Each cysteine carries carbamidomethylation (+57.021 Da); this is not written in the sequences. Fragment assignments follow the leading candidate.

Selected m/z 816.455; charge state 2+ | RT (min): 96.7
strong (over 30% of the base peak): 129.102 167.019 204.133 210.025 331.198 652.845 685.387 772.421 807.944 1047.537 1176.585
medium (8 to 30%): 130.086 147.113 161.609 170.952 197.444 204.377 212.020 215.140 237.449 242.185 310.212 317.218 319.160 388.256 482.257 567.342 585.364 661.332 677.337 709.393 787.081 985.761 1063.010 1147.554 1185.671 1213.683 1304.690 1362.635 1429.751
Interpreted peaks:
mz,ion
129.102,y1-H2O+
130.086,y1-NH3+
147.113,y1+
204.133,y2+
215.140,b2+
242.185,int(IK)
310.212,b3-H2O+
317.218,y3+
388.256,y4+
482.257,int(PEAAI)
567.342,b5-H2O+
585.364,b5+
652.845,y12++
685.387,y7+
709.393,y13++
772.421,y8+
807.944,precursor-NH3++
1047.537,y10+
1176.585,y11+
1304.690,y12+
Top candidate: ITIKEFQSPEAAIGK
Estimated confidence: 0.99
Also possible: none close
Modified residues: none; Share of listed intensity explained: 56%; Bonds covered: 10 of 14; Order not fixed by the main ion series: I1-T2, F6-Q7, P9-A11

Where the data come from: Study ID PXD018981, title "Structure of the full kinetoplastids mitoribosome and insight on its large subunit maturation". The study's record names Leishmania tarentolae and Trypanosoma cruzi cruzi. Proteins were subjected to digestion with trypsin. The instrument used was Q Exactive.